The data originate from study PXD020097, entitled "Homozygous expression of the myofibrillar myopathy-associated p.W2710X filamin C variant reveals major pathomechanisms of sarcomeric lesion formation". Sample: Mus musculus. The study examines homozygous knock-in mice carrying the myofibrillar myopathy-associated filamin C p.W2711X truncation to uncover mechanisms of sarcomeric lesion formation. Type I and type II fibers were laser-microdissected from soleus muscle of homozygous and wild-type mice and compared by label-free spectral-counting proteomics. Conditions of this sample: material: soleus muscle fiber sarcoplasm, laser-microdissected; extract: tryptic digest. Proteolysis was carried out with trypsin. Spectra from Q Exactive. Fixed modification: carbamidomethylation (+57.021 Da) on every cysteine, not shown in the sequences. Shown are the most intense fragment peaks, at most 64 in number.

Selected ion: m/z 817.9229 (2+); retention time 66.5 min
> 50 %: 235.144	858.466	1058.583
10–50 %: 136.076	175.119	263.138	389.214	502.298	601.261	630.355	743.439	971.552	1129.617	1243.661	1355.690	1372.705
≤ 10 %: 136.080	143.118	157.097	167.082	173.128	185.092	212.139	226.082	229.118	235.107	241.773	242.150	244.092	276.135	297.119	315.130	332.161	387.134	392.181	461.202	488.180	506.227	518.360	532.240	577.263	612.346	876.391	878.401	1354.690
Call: YVENASIDIQIVDR
Confidence in the match: near certain, 99%
Other contenders: -
PTMs: none | Molecular formula: C71H115N19O25 | Calculated mass: 1633.8312 Da | Explained intensity: 89% | Backbone bonds with an ion: 11 of 13 | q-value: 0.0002 | Source protein: Myosin-binding protein C, slow-type (Mybpc1, A0A571BEN1) | Organism: Mus musculus | Measured neutral mass: 1633.831 Da
Assignments: 136.08 is imm. Y, 175.12 is y1, 226.08 is int EN-H2O, 229.12 is int VE, 235.14 is a2, 242.15 is int IQ, 244.09 is int EN, 263.14 is b2, 297.12 is int ENA-H2O, 315.13 is int ENA, 389.21 is y3, 392.18 is b3, 502.30 is y4, 506.23 is b4, 577.26 is b5, 612.35 is y5-H2O, 630.36 is y5, 743.44 is y6, 858.47 is y7, 971.55 is y8, 1058.58 is y9, 1129.62 is y10, 1243.66 is y11, 1354.69 is y12-H2O, 1355.69 is y12-NH3, 1372.71 is y12